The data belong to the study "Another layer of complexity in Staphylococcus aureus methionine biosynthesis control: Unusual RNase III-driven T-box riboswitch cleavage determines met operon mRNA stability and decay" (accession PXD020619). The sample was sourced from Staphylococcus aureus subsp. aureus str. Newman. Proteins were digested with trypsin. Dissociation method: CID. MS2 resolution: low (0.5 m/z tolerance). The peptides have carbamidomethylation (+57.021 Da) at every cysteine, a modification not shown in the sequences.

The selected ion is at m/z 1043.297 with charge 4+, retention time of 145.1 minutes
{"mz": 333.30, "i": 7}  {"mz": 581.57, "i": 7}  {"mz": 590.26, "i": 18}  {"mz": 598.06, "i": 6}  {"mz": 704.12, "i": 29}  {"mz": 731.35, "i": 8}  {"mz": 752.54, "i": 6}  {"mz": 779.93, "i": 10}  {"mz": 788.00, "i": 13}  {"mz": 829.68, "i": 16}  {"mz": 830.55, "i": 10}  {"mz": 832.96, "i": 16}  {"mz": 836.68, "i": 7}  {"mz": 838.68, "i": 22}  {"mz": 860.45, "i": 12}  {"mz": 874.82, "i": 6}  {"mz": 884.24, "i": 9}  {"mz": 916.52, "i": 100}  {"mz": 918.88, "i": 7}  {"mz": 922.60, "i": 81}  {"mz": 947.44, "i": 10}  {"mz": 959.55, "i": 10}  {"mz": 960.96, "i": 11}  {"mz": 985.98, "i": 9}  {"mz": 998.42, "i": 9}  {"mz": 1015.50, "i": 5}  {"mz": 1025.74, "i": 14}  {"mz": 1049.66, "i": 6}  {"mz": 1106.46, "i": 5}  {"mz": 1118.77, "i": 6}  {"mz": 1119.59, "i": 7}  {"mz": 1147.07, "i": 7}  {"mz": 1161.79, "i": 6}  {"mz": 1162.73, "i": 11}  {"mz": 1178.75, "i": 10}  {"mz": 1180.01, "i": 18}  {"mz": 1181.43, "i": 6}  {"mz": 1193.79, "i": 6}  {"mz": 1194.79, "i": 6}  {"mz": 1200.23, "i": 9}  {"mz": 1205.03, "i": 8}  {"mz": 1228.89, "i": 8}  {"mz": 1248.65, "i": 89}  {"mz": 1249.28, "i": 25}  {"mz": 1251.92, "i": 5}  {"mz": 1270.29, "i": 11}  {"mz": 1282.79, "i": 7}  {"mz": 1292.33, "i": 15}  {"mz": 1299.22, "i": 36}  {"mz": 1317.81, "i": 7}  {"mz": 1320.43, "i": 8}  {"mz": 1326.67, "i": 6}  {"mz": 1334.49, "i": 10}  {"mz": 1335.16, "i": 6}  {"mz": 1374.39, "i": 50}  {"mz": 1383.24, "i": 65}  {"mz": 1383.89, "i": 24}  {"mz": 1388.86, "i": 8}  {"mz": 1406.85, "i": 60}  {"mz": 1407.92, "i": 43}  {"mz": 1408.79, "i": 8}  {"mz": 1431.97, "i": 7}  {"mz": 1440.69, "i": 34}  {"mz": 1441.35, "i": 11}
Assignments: 731.35 y(7) | 860.45 y(8) +E | 1248.65 y(22)^2+ | 1334.49 y(24)^2+ +AT | 922.60 y(25)^3+ +P | 1440.69 y(26)^2+ +D | 998.42 y(27)^3+ +L | 1049.66 b(11) | 590.26 b(12)^2+ +E | 1406.85 b(14) +LD | 704.12 b(14)^2+ | 752.54 b(15)^2+ +P | 788.00 b(16)^2+ +A | 838.68 b(17)^2+ +T | 1326.67 y(12)-18 | 959.55 b(19)-18^2+ | 1178.75 b(12) or b(23)-18^2+ | 1407.92 b(14) isotope
Possible identities:
  NVLGLEGAHSAELDPATPYPIIDLLPEQKDIEDLGGTLR [weak, 60%]
Precursor neutral mass: 4169.159 Da